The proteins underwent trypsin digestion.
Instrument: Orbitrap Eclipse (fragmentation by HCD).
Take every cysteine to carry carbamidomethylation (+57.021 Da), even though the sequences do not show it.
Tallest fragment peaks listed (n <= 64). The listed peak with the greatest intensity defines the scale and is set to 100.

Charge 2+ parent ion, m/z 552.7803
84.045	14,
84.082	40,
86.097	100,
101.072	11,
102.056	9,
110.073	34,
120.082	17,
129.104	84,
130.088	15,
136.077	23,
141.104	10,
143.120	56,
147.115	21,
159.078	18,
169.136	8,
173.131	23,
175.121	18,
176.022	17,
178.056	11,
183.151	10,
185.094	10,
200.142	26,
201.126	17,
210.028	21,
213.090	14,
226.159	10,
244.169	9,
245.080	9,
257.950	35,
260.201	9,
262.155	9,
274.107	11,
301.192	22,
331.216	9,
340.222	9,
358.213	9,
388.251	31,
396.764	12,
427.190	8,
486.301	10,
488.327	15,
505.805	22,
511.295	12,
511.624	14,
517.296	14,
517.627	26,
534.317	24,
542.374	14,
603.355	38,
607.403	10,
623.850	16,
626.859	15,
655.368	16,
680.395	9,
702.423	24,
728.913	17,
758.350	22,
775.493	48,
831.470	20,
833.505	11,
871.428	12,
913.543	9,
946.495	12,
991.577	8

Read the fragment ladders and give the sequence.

With m/z 552.7803 and charge 2+, the precursor has a neutral mass of 1103.546 Da.

The y-ion series, read from the C-terminus, with a start of 19.018 (water plus a proton):
y1 175.121: +156.103 = R
y2 262.155: +87.034 = S
y4 488.327: +226.172 = maybe L/I + L/I
y5 603.355: +115.028 = D
y6 702.423: +99.068 = V
y7 831.470: +129.047 = E
y8 946.495: +115.025 = D
Difference between MH+ and the last y ion: 158.06 = a gap that fits A + S, or G + T (order open)

b series (read from the N-terminus; start 1.007, a proton):
b2 159.078: +158.071 = a gap that fits A + S, or G + T (order open)
b3 274.107: +115.029 = D

The steps fix [158.071]DEVD[226.172]SR, where a mass stands for residues that they leave open.

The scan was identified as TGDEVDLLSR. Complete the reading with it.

TG accounts for the 158.071 gap (calc. 158.069).
LL accounts for the 226.172 gap (calc. 226.168).
Total: 1103.546 Da calculated, 1103.546 Da from the precursor.

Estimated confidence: firm, 99%
Interpreted peaks:
mz,ion
175.121,y1
262.155,y2
488.327,y4
603.355,y5
702.423,y6
831.470,y7
946.495,y8
159.078,b2
274.107,b3
358.213,y3-NH3
84.045,immonium E-H2O
86.097,immonium L/I
102.056,immonium E